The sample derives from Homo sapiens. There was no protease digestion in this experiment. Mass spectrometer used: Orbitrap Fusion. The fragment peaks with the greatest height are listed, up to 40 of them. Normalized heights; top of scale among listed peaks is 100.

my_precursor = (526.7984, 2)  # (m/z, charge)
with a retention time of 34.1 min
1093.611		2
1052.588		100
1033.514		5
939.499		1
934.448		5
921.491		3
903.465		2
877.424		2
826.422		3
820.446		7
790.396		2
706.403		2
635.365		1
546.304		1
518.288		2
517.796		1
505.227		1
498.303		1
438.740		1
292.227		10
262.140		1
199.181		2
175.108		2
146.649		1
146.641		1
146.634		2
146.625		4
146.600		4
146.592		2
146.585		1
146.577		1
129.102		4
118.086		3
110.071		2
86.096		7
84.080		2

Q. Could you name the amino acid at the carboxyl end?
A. Leucine or isoleucine (L/I).

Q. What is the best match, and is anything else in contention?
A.
- LLDRHANTI: 99%

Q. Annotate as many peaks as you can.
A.
ion	m/z
precursor	1052.588
b7	820.446
imm. L/I	86.096
b8	921.491
y7	826.422
precursor-17^2	518.288
b6	706.403
imm. H	110.071
a2	199.181
b5	635.365
b4	498.303
precursor-18^2	517.796
y8	939.499

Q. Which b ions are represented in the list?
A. b4, b5, b6, b7 and b8.

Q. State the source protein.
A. Ubiquitin carboxyl-terminal hydrolase 47 (USP47, Q96K76), residues 814 to 822.

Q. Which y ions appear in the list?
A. y7 and y8.